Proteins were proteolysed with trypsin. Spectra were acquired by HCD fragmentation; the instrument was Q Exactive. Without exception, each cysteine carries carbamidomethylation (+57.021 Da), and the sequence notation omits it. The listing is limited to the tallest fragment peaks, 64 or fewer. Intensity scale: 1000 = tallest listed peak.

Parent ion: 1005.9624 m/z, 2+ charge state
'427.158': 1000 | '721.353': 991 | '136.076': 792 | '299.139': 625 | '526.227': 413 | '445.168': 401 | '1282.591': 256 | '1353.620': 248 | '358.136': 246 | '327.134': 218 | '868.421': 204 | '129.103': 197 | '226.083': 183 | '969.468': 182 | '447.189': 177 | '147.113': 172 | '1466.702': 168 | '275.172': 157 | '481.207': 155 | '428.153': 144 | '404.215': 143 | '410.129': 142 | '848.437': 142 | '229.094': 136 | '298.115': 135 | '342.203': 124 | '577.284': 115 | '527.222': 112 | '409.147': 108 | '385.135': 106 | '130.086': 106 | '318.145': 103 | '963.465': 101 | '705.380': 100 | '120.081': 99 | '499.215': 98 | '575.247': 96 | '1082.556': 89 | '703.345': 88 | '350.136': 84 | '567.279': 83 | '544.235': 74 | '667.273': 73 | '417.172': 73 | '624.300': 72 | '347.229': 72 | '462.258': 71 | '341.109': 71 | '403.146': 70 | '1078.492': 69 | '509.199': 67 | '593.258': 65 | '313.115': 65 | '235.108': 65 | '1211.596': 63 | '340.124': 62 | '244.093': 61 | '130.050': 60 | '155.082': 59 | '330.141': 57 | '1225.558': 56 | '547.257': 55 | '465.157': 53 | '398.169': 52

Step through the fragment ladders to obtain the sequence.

The precursor's neutral mass is 2009.910 Da, given m/z 1005.9624 and charge 2+.

For the y series, read from the C-terminus and start from water plus a proton (19.018):
y1 147.113: +128.095 = K
y? 275.172: +128.059 = possibly Q, or A + G
y? 404.215: +129.043 = E
y? 567.279: +163.064 = Y
y? 624.300: +57.021 = G
y? 721.353: +97.053 = P
y? 868.421: +147.068 = F
y? 969.468: +101.047 = T
y? 1082.556: +113.088 = L/I
y? 1211.596: +129.040 = E
Remaining mass between the last y ion and MH+: 799.32 = an unread stretch

b ladder (N-terminus first), start = proton (1.007):
b2 327.134: +326.127 = tentatively Y + Y
b3 398.169: +71.035 = A

From b 398.169, y 1211.596 and the neutral mass: 402.16 = an unread stretch

Sequence with mass gaps: <gap 326.127>A<gap 402.16>ELTFPGYE<gap 128.059>K. Read L as L or I.

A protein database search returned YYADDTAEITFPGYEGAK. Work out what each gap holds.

326.127 Da is YY, whose residues add up to 326.127.
402.16 Da is DDTA, whose residues add up to 402.139.
128.059 Da is GA, whose residues add up to 128.059.
Total: 2009.889 Da calculated, 2009.910 Da from the precursor.

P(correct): 90%
What each peak is:
  120.081 imm(F)
  129.103 y1-H2O
  130.086 y1-NH3
  136.076 imm(Y)
  147.113 y1
  275.172 y3
  299.139 a2
  318.145 internal PGY
  327.134 b2
  350.136 internal YAD
  398.169 b3
  403.146 internal ADDT
  404.215 y4
  447.189 internal PGYE
  567.279 y5
  575.247 internal PGYEGA
  624.300 y6
  703.345 y7-H2O
  721.353 y7
  868.421 y8
  969.468 y9
  1082.556 y10
  1211.596 y11